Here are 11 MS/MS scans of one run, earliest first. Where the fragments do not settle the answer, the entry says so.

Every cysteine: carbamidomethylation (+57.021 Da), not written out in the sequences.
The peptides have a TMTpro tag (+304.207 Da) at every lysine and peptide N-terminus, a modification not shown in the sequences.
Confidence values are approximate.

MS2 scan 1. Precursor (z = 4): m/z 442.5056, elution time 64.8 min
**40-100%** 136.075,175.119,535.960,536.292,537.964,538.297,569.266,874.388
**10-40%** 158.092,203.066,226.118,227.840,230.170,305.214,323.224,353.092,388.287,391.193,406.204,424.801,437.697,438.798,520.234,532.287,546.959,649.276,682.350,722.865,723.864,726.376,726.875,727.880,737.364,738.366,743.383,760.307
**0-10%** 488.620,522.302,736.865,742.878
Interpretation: RKPQEESER [0.99]
Species: Homo sapiens
Stretches of unproven order: R1-K2, P3-Q4
Annotation: 158.092 (y1-NH3); 175.119 (y1); 305.214 (whole tag); 391.193 (y3); 437.697 (y7 2+); 438.798 (b2-NH3 2+); 488.620 (b7 3+); 520.234 (y4); 649.276 (y5); 760.307 (y6-NH3); 874.388 (y7)

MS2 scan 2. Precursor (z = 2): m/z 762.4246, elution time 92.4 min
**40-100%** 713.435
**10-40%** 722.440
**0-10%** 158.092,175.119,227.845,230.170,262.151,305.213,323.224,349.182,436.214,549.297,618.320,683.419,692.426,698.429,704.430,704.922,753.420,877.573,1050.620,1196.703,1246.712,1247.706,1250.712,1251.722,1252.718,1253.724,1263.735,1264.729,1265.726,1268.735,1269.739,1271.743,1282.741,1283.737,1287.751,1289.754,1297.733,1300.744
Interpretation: AKS[Phospho]LSSSR [0.99]
Species: Homo sapiens
Stretches of unproven order: A1-S3
Annotation: 158.092 (y1-NH3); 175.119 (y1); 262.151 (y2); 305.213 (whole tag); 349.182 (y3); 436.214 (y4); 549.297 (y5); 618.320 (y6-H3PO4); 713.435 (precursor-H3PO4 2+); 753.420 (precursor-H2O 2+); 877.573 (b3-H3PO4); 1050.620 (y7-H3PO4)

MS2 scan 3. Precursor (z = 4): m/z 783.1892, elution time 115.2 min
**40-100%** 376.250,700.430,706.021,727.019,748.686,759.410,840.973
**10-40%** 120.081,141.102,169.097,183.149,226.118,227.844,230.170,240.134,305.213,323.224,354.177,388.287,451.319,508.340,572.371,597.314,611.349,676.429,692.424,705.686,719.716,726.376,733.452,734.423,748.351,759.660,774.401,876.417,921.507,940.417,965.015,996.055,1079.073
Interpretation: RRVENSIPAAGETQNVEVAAGPAGK [0.60]
Annotation: 305.213 (whole tag); 451.319 (y1); 508.340 (y2); 676.429 (y4); 733.452 (y5)

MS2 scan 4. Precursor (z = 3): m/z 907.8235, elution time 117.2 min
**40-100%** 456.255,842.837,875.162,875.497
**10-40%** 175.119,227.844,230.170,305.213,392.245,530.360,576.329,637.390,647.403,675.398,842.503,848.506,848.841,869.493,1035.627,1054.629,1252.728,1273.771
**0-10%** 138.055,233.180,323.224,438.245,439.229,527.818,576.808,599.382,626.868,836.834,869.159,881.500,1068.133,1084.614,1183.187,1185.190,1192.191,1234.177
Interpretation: SPSVPKS[Phospho]PTPKS[Phospho]PPSR [0.90]
Species: Homo sapiens
Stretches of unproven order: P2-S3, P5-T9, P10-S12, P13-S15
Annotation: 175.119 (y1); 305.213 (whole tag); 392.245 (b1); 438.245 (y4-H2O); 439.229 (y4-NH3); 456.255 (y4); 527.818 (y7-H3PO4 2+); 576.329 (b3); 576.808 (y7 2+); 626.868 (y9-H3PO4 2+); 637.390 (b7-H3PO4 2+); 647.403 (a4); 675.398 (b4); 875.162 (precursor-H3PO4 3+); 875.497 (precursor-H3PO4 3+ 13C); 1054.629 (y7-H3PO4); 1084.614 (b12-H3PO4 2+); 1252.728 (y9-H3PO4); 1273.771 (b7-H3PO4)

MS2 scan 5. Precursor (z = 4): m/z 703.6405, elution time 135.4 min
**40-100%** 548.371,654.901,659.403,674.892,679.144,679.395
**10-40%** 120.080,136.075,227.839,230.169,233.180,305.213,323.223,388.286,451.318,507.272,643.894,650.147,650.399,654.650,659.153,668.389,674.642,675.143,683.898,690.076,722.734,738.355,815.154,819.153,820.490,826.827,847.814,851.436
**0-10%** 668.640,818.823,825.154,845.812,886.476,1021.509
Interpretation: SDSSGLTS[Phospho]LKKS[Phospho]PK [0.60] / SDSSGLT[Phospho]SLKKS[Phospho]PK [0.25]
Species: Homo sapiens
Annotation, taking the likeliest candidate: 305.213 (whole tag); 451.318 (y1); 507.272 (b2); 548.371 (y2); 679.144 (precursor-H3PO4 4+); 679.395 (precursor-H3PO4 4+ 13C); 738.355 (b5); 851.436 (b6); 1021.509 (b8-H3PO4)

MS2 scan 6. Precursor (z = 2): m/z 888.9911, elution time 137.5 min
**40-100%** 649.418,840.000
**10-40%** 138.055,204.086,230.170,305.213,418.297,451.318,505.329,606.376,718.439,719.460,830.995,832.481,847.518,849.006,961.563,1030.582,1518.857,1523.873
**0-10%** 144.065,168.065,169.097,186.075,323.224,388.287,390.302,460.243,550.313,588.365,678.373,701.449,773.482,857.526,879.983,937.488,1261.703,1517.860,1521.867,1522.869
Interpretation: LSTIQNS[Phospho]PTK [0.99]
Species: Homo sapiens
Stretches of unproven order: P8-T9
Annotation: 305.213 (whole tag); 390.302 (a1); 418.297 (b1); 451.318 (y1); 505.329 (b2); 588.365 (b3-H2O); 606.376 (b3); 649.418 (y3); 701.449 (b4-H2O); 718.439 (y4-H3PO4); 719.460 (b4); 832.481 (y5-H3PO4); 840.000 (precursor-H3PO4 2+); 847.518 (b5); 879.983 (precursor-H2O 2+); 961.563 (b6); 1030.582 (b7-H3PO4); 1261.703 (y9-H3PO4)

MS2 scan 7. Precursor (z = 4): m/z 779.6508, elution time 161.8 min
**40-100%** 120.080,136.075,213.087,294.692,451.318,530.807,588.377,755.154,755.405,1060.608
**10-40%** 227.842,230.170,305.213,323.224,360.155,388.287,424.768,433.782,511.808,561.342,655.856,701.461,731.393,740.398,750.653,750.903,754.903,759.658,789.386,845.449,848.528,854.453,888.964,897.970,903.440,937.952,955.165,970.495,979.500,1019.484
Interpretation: KESS[Phospho]VGGEDLDSYPDFLHK [0.65] / KES[Phospho]SVGGEDLDSYPDFLHK [0.35]
Species: Homo sapiens
Annotation, taking the likeliest candidate: 120.080 (imm(F)); 136.075 (imm(Y)); 213.087 (internal PD); 294.692 (y2 2+); 305.213 (whole tag); 360.155 (internal PDF); 424.768 (y4 2+); 433.782 (b2 2+); 451.318 (y1); 511.808 (b4-H3PO4 2+); 530.807 (y6 2+); 561.342 (b5-H3PO4 2+); 588.377 (y2); 655.856 (y8 2+); 701.461 (y3); 740.398 (b9-H3PO4 2+); 755.154 (precursor-H3PO4 4+); 755.405 (precursor-H3PO4 4+ 13C); 789.386 (b9 2+); 848.528 (y4); 854.453 (b11-H3PO4 2+); 897.970 (b12-H3PO4 2+); 903.440 (b11 2+); 937.952 (b12-H2O 2+); 979.500 (b13-H3PO4 2+); 1019.484 (b13-H2O 2+); 1060.608 (y6)

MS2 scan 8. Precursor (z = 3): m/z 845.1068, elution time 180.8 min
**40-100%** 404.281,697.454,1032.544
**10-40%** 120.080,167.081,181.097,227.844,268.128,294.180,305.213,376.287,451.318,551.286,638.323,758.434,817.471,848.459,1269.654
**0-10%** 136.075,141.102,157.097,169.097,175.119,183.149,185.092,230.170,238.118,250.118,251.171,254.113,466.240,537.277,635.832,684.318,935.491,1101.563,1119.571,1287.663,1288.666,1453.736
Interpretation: VPPVPTS[Phospho]PSPASPSPITAGSFR [0.40] / VPPVPTSPS[Phospho]PASPSPITAGSFR [0.30] / VPPVPTSPSPAS[Phospho]PSPITAGSFR [0.20] / VPPVPT[Phospho]SPSPASPSPITAGSFR [0.05]
Species: Homo sapiens
Annotation, taking the likeliest candidate: 120.080 (imm(F)); 141.102 (internal PA-CO); 157.097 (internal PS-CO); 167.081 (internal PS-H2O); 169.097 (internal PA); 175.119 (y1); 185.092 (internal PS); 294.180 (internal PPV); 305.213 (whole tag); 376.287 (a1); 404.281 (b1); 466.240 (y4); 537.277 (y5); 551.286 (y11-H2O 2+); 638.323 (y6); 697.454 (b4); 848.459 (y8); 935.491 (y9); 1032.544 (y10); 1101.563 (y11-H2O); 1119.571 (y11); 1269.654 (y13-H2O); 1287.663 (y13); 1288.666 (y13 13C); 1453.736 (y15-H2O)

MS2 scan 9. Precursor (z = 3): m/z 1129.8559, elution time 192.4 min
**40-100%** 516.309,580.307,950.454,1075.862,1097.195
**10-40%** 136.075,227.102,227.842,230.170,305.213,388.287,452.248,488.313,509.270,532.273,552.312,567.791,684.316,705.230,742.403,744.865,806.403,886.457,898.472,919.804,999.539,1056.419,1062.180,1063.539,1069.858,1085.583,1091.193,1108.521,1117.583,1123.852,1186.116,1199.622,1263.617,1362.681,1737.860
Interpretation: M[Oxidation]GAPESGLAEYLFDKHTLGDSDNES[Phospho] [0.45] / M[Oxidation]GAPESGLAEYLFDKHTLGDS[Phospho]DNES [0.40] / M[Oxidation]GAPESGLAEYLFDKHT[Phospho]LGDSDNES [0.05]
Species: Homo sapiens
Annotation, taking the likeliest candidate: 136.075 (imm(Y)); 227.102 (internal PE); 305.213 (whole tag); 452.248 (b1); 509.270 (b2); 516.309 (b3-CH4SO); 552.312 (a3); 580.307 (b3); 705.230 (y7-H3PO4); 742.403 (b5-CH4SO); 744.865 (y11-H3PO4 2+); 806.403 (b5); 886.457 (b7-CH4SO); 950.454 (b7); 999.539 (b8-CH4SO); 1056.419 (y10-H3PO4); 1063.539 (b8); 1097.195 (precursor-H3PO4 3+); 1108.521 (precursor-CH4SO 3+); 1117.583 (b15 2+); 1123.852 (precursor-H2O 3+); 1186.116 (b16 2+); 1199.622 (b10-CH4SO); 1263.617 (b10); 1362.681 (b11-CH4SO); 1737.860 (b14-CH4SO)

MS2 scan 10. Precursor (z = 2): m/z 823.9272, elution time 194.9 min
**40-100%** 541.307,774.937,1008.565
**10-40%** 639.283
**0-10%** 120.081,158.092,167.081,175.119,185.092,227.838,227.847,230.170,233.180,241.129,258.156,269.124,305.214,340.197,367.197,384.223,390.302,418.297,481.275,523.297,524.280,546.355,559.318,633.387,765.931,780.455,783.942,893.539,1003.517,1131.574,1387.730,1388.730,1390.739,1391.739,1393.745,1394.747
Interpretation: LQSFLDPSVT[Phospho]R [0.85] / LQSFLDPS[Phospho]VTR [0.15]
Species: Homo sapiens
Stretches of unproven order: P7-T10
Annotation, taking the likeliest candidate: 120.081 (imm(F)); 158.092 (y1-NH3); 167.081 (internal PS-H2O); 175.119 (y1); 185.092 (internal PS); 258.156 (y2-H3PO4); 305.214 (whole tag); 390.302 (a1); 418.297 (b1); 541.307 (y5-H3PO4); 546.355 (b2); 633.387 (b3); 639.283 (y5); 774.937 (precursor-H3PO4 2+); 780.455 (b4); 893.539 (b5); 1003.517 (y9-H3PO4); 1008.565 (b6); 1131.574 (y10-H3PO4)

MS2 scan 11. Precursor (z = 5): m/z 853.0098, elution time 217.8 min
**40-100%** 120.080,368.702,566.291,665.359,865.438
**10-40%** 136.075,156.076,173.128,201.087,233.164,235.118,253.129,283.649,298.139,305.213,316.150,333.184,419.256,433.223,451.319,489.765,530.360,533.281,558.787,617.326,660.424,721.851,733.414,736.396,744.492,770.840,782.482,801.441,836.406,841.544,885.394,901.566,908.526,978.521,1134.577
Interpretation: NM[Oxidation]VAELSSVFLDSLYSTDTVTQGSQM[Oxidation]NGS[Phospho]PKPH [0.45] / NM[Oxidation]VAELSS[Phospho]VFLDSLYSTDTVTQGSQM[Oxidation]NGSPKPH [0.30]
Annotation, taking the likeliest candidate: 120.080 (imm(F)); 136.075 (imm(Y)); 156.076 (y1); 201.087 (internal AE); 235.118 (y2-H2O); 253.129 (y2); 298.139 (internal LDS-H2O); 305.213 (whole tag); 316.150 (internal LDS); 419.256 (b1); 530.360 (internal PK); 566.291 (b2); 665.359 (b3); 736.396 (b4); 782.482 (y4); 801.441 (b5-CH4SO); 865.438 (b5); 908.526 (y6-H3PO4); 978.521 (b6); 1134.577 (b8-H2O)

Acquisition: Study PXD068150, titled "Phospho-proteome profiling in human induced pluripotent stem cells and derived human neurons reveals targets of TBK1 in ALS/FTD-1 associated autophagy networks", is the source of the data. The sample is from Homo sapiens. Recorded for this sample: method: TMTpro 18-plex, Orbitrap HCD MS2. Enzyme: trypsin. The technique used to fragment the peptides was HCD.